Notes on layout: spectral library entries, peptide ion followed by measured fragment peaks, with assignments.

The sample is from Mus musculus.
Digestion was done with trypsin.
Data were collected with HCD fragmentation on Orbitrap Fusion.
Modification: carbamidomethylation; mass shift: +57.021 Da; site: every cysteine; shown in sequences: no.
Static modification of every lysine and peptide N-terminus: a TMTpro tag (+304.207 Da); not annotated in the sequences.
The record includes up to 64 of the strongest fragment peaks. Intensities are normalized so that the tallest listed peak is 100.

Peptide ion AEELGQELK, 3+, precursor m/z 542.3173
-----
101.0715(6) <imm Q>
102.0555(7) <imm E>
120.0815(4)
136.0764(3)
141.0665(2)
149.5397(2)
149.5488(3)
149.5584(5)
149.5693(6)
149.5792(3)
169.0617(4)
171.1135(2) <int. LG>
173.4984(2)
186.0883(12) <int. GQ>
188.1398(2)
197.1295(6)
213.0879(2)
215.1401(3)
230.1147(2) <int. QE-CO>
230.1715(7)
240.0996(2) <int. QE-H2O>
241.0834(8)
258.1100(4) <int. QE>
270.1100(3)
281.0786(3)
282.7076(4) <y2^2+>
298.1052(8)
299.1738(3) <int. LGQ>
305.2169(7) <tag ion>
308.1623(2)
315.1324(5) <int. GQE>
317.6741(3)
348.2599(3) <a1>
374.2163(3)
376.2542(14) <b1>
388.2905(5)
402.2535(4) <y4-H2O^2+>
402.7274(2)
450.3208(4)
451.3235(89) <y1>
468.2820(2)
477.3043(3) <a2>
489.3380(2)
505.2979(24) <b2>
531.2783(2)
563.4050(2)
564.4084(44) <y2>
606.3458(12) <a3>
614.3867(3)
616.3317(4) <b3-H2O>
633.3382(2)
634.3414(100) <b3>
654.3458(8)
675.4412(6) <y3-H2O>
693.4515(18) <y3>
701.4196(4)
719.4302(6) <a4>
729.4147(4) <b4-H2O>
732.9387(2)
747.4262(30) <b4>
804.4482(19) <b5>
878.5284(2) <y5>
932.5067(7) <b6>
1061.5482(4) <b7>
-----
Match probability: 99%